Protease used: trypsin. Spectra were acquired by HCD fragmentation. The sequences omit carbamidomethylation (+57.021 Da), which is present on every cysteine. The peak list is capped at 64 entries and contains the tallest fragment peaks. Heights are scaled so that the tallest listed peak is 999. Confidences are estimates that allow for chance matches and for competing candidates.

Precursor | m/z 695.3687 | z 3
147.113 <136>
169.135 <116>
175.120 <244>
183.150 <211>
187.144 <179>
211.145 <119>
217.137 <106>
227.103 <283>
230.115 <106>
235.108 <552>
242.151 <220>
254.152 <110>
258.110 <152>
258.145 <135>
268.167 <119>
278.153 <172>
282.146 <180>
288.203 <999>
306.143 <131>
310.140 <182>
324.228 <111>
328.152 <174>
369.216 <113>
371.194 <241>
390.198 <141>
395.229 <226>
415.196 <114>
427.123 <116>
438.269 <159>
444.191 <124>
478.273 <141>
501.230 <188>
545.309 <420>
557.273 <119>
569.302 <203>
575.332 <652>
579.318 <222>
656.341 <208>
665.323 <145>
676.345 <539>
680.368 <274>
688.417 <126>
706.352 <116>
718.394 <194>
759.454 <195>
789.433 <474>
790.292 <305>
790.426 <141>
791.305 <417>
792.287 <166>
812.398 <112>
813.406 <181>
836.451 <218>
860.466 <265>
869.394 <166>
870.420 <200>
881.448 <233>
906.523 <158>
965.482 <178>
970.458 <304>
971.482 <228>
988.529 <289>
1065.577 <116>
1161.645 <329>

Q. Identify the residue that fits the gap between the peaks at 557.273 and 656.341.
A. The interval measures 99.068 and matches valine (V), residue mass 99.068.

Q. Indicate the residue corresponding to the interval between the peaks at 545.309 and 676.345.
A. The distance between the peaks is 131.036, which fits the residue mass of methionine (M), 131.040.

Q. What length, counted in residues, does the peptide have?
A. Number of residues: 18.

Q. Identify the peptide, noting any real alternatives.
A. LQEWVPETIQALMAADIR (99%)

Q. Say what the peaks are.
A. y1 (175.120); b2 (242.151); internal AAD (258.110); y2 (288.203); internal PET-H2O (310.140); internal PET (328.152); b3 (371.194); internal EWV (415.196); internal QEW (444.191); y5 (545.309); b4 (557.273); b5 (656.341); y6 (676.345); y7 (789.433); y8 (860.466); b8-H2O (965.482); y9 (988.529)

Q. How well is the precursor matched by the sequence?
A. The calculated m/z comes out at 695.3663, for an error of +3.4 ppm.

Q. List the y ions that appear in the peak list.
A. y1, y2, y5, y6, y7, y8 and y9.

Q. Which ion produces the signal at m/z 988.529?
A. You are looking at y9 at m/z 988.529, which corresponds to the last 9 residues (QALMAADIR), charge 1+.